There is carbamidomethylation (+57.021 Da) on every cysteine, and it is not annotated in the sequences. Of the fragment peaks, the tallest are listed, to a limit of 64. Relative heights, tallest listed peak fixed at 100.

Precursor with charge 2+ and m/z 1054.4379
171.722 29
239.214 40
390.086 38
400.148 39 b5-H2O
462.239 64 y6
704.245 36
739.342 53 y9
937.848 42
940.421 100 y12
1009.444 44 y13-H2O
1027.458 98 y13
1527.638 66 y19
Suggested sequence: ESGGSYGGGEEASGSGGGYGGGSGK, toss-up, 60%; other, toss-up, 40%
Observed mass: 2106.861 Da

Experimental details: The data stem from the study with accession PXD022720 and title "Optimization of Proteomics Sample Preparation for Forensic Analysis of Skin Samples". Taxonomy: Homo sapiens. The sample: material: epidermal skin (pooled from donors); extract: ProteaseMAX surfactant; time: 16 h trypsin digestion; digestion temperature: 37 °C. Peptides were produced with trypsin as the protease. The instrument was Q Exactive.